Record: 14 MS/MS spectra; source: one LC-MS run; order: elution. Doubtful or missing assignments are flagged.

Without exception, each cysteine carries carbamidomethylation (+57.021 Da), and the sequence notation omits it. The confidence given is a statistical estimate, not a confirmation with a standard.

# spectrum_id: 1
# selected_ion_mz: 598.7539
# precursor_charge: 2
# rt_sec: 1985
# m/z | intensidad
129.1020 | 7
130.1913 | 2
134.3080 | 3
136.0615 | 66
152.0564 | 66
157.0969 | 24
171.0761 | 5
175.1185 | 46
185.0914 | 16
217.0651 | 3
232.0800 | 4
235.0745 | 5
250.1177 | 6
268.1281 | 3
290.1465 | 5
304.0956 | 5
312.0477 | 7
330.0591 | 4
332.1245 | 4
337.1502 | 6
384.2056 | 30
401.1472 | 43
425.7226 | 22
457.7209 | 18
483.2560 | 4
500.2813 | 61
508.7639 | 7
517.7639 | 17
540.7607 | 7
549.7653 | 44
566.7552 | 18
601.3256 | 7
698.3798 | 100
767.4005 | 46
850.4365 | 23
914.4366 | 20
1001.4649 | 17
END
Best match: no reliable match

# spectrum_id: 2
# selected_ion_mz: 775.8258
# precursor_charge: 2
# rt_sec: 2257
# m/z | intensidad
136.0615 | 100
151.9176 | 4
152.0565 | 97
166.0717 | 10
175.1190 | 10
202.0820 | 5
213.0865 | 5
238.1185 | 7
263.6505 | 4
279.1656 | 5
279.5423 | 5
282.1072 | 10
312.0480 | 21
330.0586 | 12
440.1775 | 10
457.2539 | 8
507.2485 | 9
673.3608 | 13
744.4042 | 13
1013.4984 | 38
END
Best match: DPSAS[Phospho]PGDAGEQAIR (leaning); alternatively DPS[Phospho]ASPGDAGEQAIR (doubtful)
The site of the modification is ambiguous.
Taxon: Homo sapiens
Ion assignments for the first candidate:
y1	175.12
y6	673.36
y7	744.40
y10	1013.50
y10++	507.25
b2	213.09
b3-H2O	282.11
b5-H3PO4	440.18

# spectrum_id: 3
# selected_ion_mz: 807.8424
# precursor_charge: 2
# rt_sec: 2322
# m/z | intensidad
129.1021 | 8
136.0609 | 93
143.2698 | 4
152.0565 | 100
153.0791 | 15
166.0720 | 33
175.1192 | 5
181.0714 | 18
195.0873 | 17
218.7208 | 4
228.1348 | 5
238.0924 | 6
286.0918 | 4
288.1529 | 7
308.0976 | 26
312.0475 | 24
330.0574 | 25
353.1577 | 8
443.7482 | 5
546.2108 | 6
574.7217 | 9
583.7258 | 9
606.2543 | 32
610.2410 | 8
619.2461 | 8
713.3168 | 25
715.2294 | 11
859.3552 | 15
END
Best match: no reliable match

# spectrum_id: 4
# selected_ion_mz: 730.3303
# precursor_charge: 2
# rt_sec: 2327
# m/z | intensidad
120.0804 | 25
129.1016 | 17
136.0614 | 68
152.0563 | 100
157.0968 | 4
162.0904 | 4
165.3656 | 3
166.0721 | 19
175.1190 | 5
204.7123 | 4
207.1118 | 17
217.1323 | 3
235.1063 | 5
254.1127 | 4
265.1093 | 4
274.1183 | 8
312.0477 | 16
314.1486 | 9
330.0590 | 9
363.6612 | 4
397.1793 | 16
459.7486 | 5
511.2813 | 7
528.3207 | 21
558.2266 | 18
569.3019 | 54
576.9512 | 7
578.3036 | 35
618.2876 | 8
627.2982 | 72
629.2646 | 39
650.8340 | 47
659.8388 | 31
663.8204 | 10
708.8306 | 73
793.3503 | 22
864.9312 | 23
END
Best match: none found

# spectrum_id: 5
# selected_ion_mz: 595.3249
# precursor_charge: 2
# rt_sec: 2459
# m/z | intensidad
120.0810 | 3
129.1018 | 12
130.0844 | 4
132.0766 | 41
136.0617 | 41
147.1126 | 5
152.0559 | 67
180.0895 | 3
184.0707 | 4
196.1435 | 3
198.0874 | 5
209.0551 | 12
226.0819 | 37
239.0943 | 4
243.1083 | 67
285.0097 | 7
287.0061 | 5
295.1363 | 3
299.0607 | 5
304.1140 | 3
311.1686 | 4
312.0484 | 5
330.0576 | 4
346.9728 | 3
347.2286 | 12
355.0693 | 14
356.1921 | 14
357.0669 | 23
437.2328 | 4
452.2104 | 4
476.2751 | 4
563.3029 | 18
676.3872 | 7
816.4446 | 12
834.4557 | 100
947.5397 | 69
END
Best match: no confident match

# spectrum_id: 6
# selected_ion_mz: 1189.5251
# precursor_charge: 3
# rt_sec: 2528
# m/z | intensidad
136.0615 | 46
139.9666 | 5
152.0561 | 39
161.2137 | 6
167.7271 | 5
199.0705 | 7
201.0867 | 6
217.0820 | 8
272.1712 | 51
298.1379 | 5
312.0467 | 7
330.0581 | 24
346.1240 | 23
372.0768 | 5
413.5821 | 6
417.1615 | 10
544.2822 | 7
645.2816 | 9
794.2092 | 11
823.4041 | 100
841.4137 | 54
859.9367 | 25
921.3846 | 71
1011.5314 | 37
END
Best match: VSEEAESQQQWDTSKGEQVSQNGLPAEQGS[Phospho]PR (tentative); alternatively VSEEAESQQQWDTSKGEQVS[Phospho]QNGLPAEQGSPR (doubtful)
The site of the modification is ambiguous.
Ion assignments for the first candidate:
y2	272.17
y8	921.38
b6	645.28
y8-H3PO4	823.40
b3-H2O	298.14
int(SE-H2O)	199.07
int(EA)	201.09
int(SE)	217.08
int(SEE)	346.12
int(SEEA)	417.16

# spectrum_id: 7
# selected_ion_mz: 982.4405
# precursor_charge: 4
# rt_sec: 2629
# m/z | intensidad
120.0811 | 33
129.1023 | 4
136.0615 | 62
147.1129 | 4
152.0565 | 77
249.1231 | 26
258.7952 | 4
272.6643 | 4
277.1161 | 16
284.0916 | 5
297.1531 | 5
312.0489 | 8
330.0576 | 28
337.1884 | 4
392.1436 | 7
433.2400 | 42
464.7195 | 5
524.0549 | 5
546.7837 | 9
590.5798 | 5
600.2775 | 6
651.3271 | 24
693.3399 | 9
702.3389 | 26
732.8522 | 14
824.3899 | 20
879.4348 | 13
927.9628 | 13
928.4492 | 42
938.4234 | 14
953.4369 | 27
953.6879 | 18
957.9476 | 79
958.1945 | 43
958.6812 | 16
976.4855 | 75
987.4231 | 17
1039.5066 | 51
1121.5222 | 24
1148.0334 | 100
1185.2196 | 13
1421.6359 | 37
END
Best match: FEDYLREPAQGDLGCGS[Phospho]PPHRPPAPSSPEGPDTGQK (fairly confident)
Bonds covered: 15 of 35
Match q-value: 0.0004
Taxon: Homo sapiens
Ion assignments:
y1	147.11
y4	433.24
y7	702.34
y9	928.45
y9++	464.72
y12++	600.28
y15++	732.85
y17++	879.43
y18++	927.96
y19++	976.49
y19+++	651.33
b2	277.12
b3	392.14
b6	824.39
b7	953.44
b9	1121.52
b12	1421.64
y1-H2O	129.10
y21-H3PO4++	1039.51
y23-H3PO4++	1148.03
a2	249.12
p-H3PO4++++	957.95
int(PAQ)	297.15
imm(F)	120.08
p-H3PO4++++ iso1	958.19

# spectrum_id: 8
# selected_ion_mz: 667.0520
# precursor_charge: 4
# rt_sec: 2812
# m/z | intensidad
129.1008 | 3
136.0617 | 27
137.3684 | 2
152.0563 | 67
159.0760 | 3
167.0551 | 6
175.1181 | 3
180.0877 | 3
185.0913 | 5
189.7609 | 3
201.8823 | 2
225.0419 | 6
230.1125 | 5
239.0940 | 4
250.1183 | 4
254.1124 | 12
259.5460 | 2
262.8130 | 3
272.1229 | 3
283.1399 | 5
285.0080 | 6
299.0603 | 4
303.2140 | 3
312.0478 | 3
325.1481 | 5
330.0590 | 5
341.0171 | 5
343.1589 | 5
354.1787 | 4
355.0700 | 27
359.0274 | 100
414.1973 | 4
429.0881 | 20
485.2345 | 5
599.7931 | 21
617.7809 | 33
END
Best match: [Acetyl]-AASAAAASAAAASAASGS[Phospho]PGPGEGSAGGEKR (tentative); alternatively [Acetyl]-AASAAAASAAAASAAS[Phospho]GSPGPGEGSAGGEKR (doubtful); alternatively [Acetyl]-AASAAAASAAAAS[Phospho]AASGSPGPGEGSAGGEKR (doubtful); alternatively [Acetyl]-AASAAAAS[Phospho]AAAASAASGSPGPGEGSAGGEKR (doubtful)
The site of the modification is ambiguous.
Taxon: Homo sapiens
Ion assignments for the first candidate:
y1	175.12
y2	303.21
y13++	599.79
b2	185.09
b3	272.12
b4	343.16
b5	414.20
b6	485.23
b3-H2O	254.11
b4-H2O	325.15

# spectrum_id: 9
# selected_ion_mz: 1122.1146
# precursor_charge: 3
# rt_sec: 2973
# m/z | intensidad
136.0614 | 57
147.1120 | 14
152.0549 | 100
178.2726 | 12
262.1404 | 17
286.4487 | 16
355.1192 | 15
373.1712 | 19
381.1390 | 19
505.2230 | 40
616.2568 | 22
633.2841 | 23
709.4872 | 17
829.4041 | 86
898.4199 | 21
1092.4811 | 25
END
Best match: EGETQGVAFEHES[Phospho]PADFQNSQS[Phospho]PVQDQDK (tentative); alternatively EGET[Phospho]QGVAFEHESPADFQNSQS[Phospho]PVQDQDK (doubtful); alternatively EGETQGVAFEHESPADFQNS[Phospho]QS[Phospho]PVQDQDK (doubtful)
The site of the modification is ambiguous.
Ion assignments for the first candidate:
y1	147.11
y2	262.14
y4	505.22
y5	633.28
y7	829.40
y3-NH3	373.17
y5-NH3	616.26
y8-H3PO4	898.42

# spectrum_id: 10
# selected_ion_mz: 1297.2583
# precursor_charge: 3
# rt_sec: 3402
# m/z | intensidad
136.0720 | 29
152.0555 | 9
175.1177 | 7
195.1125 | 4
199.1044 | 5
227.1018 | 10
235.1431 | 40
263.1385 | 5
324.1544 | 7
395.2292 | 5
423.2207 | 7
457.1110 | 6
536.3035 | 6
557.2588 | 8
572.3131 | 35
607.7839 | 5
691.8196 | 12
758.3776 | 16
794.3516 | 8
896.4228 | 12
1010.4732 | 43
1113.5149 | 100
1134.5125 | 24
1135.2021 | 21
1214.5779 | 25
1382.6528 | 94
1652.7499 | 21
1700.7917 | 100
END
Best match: YVQPPEVIGPMRPEQFS[Phospho]DEVEPATPEEGEPATQR (tentative)
Ion assignments:
y1	175.12
y5	572.31
y7	758.38
y10	1113.51
y10++	557.26
y11++	607.78
y13	1382.65
b2	263.14
a2	235.14
int(PP)	195.11
int(PE)	227.10
int(PPE)	324.15
int(PPEV)	423.22
int(PPEVI)	536.30

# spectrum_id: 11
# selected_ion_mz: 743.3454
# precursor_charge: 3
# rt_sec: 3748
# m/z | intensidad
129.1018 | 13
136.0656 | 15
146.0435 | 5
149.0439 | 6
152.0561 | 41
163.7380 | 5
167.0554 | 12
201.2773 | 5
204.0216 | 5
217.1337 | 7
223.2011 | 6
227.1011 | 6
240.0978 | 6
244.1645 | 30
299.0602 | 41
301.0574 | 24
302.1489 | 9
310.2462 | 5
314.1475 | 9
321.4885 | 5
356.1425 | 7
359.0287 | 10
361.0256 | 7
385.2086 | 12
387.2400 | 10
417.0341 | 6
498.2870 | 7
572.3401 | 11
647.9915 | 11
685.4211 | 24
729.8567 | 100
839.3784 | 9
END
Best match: STS[Phospho]PFGIPEEASEMLEAKPK (doubtful); alternatively S[Phospho]TSPFGIPEEASEMLEAKPK (doubtful); alternatively ST[Phospho]SPFGIPEEASEMLEAKPK (doubtful)
The site of the modification is ambiguous.
Ion assignments for the first candidate:
y2	244.16
y5	572.34
y6	685.42
y13++	729.86
y1-H2O	129.10
int(PFG)	302.15
int(PEE)	356.14

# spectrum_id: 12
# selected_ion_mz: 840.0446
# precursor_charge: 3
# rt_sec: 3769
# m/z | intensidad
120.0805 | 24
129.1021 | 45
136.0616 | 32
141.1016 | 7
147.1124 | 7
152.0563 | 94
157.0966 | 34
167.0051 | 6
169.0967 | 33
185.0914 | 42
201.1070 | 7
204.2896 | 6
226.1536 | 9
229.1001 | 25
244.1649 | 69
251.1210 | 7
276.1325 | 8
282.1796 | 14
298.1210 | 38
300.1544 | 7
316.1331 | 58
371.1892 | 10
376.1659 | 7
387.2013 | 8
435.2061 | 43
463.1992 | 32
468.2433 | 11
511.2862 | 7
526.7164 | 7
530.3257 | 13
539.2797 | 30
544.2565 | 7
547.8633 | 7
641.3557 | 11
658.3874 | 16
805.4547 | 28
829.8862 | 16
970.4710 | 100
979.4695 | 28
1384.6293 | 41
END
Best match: not identified

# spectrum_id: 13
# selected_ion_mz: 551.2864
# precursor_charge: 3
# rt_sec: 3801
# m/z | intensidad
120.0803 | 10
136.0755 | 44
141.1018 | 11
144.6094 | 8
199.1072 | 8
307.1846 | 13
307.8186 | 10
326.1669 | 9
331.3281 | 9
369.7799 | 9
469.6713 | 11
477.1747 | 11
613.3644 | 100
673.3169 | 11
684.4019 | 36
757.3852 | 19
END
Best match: S[Phospho]VVGTPAYLAPEVLR (doubtful); alternatively SVVGT[Phospho]PAYLAPEVLR (doubtful)
The site of the modification is ambiguous.
Ion assignments for the first candidate:
y5	613.36
y5++	307.18
y6	684.40
b8-H3PO4	757.39
int(TP)	199.11
imm(Y)	136.08

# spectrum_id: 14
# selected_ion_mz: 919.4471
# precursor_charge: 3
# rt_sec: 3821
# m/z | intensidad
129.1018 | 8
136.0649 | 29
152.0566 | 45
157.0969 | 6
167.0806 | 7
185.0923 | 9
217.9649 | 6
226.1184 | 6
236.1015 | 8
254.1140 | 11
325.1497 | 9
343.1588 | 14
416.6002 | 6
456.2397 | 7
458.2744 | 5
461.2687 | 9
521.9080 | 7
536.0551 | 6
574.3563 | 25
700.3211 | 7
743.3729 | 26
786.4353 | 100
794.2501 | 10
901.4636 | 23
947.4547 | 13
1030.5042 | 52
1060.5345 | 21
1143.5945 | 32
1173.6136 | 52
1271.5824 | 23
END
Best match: KYDLES[Phospho]ASAILPSSAIEDPDLGSLGK (tentative); alternatively KYDLESAS[Phospho]AILPSSAIEDPDLGSLGK (tentative)
The site of the modification is ambiguous.
Taxon: Homo sapiens
Ion assignments for the first candidate:
y5	461.27
y6	574.36
y8	786.44
y9	901.46
y10	1030.50
y11	1143.59
y15++	743.37
b11	1271.58
y1-H2O	129.10
b9-H3PO4	947.45
b10-H3PO4	1060.53
b11-H3PO4	1173.61
int(PS-CO)	157.10
int(PS-H2O)	167.08
int(PS)	185.09
int(PSSA)	343.16

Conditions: Source species: Homo sapiens. Recorded for this sample: material: cancer cell line. For digestion, trypsin was used. Recorded on Q Exactive Plus.